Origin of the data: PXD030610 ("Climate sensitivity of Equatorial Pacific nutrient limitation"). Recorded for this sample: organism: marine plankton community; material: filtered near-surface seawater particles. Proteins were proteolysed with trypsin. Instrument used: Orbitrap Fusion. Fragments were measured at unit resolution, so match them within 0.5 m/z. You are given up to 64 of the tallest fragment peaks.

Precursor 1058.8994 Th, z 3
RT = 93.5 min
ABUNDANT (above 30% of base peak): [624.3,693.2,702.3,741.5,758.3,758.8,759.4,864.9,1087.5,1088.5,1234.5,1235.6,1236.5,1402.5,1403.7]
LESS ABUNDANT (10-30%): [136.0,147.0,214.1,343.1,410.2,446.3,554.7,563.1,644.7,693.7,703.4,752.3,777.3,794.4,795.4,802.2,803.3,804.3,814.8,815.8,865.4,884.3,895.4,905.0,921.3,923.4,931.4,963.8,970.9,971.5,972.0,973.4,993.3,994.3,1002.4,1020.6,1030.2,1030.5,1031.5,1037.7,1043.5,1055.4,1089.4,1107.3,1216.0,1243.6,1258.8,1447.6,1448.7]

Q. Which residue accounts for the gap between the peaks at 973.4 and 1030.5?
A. Between the peaks lies a gap of 57.1, matching glycine (G), for which the residue mass is 57.0.

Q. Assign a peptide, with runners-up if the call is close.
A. APLQTLGLENSYDILVNVFGGGLTGQADAIK
Estimated probability: 0.99

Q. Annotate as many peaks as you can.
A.
- 136.0: Y immonium
- 147.0: y1
- 410.2: b4
- 446.3: y4
- 624.3: b6
- 702.3: y7
- 703.4: y7 isotope
- 758.3: b14++
- 777.3: b8-NH3
- 794.4: b8
- 803.3: y8
- 814.8: b15++
- 864.9: b16++
- 921.3: b17++
- 923.4: b9
- 971.5: b18++
- 973.4: y10
- 1030.5: y11
- 1031.5: y11 isotope
- 1087.5: y12
- 1234.5: y13
- 1402.5: b13
- 1447.6: y15
- 1448.7: y15 isotope